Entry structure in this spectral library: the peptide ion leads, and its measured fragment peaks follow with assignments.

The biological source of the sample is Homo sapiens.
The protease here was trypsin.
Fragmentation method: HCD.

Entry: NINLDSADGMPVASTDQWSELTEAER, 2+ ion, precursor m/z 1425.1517
BEGIN PEAKS
175.1198=15.1% (y1)
200.1401=15.9% (a2)
228.1349=34.2% (b2)
304.1621=7.7% (y2)
342.1789=24.4% (b3)
375.2000=23.5% (y3)
455.2615=11.4% (b4)
504.2433=17.2% (y4)
553.2597=7.9% (b5-NH3)
570.2900=9.4% (b5)
605.2906=27.9% (y5)
616.2593=9.3%
718.3737=25.0% (y6)
728.3582=8.2% (b7)
804.3184=8.9%
843.3846=11.2% (b8)
847.4172=13.2% (y7)
882.3879=8.8% (b9-H2O)
900.4111=20.8% (b9)
909.9297=9.3% (y16 2+)
918.3699=4.3%
934.4495=32.2% (y8)
996.4210=4.3%
1013.4379=9.6% (b10-H2O)
1014.4165=20.3% (b10-NH3)
1031.4498=27.8% (b10)
1120.5343=19.0% (y9)
1248.6005=15.1% (y10)
1363.6083=4.5% (y11)
1364.6110=7.1% (y11 isotope)
1464.6599=11.2% (y12)
1551.6976=29.2% (y13)
1622.7408=32.9% (y14)
1624.7225=7.0%
1801.8359=7.7% (y16-NH3)
1818.8552=100.0% (y16)
1821.8905=9.0%
2006.9463=13.0%
2007.8976=9.6%
2121.9443=4.4% (y19)
END PEAKS
ID confidence: 99%

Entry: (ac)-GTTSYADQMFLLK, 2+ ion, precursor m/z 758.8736
BEGIN PEAKS
129.1016=2.4% (y1-H2O)
130.0867=2.2% (y1-NH3)
136.0761=4.0% (immonium Y)
145.2185=2.0%
147.1129=14.6% (y1)
183.0772=3.4% (b2-H2O)
242.1857=3.1% (y2-H2O)
246.5434=2.2%
256.1307=3.6%
260.1964=10.8% (y2)
266.1145=3.7%
284.1249=20.7% (b3-H2O)
302.1358=4.6% (b3)
309.1226=3.1%
327.1278=3.2%
334.1404=2.5%
350.3463=2.5%
353.1473=20.6%
371.1570=36.0% (b4-H2O)
373.2819=11.9% (y3)
517.2210=3.1%
520.3484=12.3% (y4)
534.2208=15.6% (b5-H2O)
538.4053=3.9%
623.2674=4.3% (b6)
637.8260=17.3%
638.3364=4.2%
651.3873=4.9% (y5)
673.2697=3.2%
732.3654=3.8%
740.4103=100.0%
740.8597=10.1%
779.4593=5.7% (y6)
821.4000=4.1%
876.4518=4.2% (y7-H2O)
894.4733=24.0% (y7)
965.5186=43.5% (y8)
1106.5370=5.2%
1128.5796=32.8% (y9)
1215.6117=24.6% (y10)
END PEAKS
ID confidence: 99%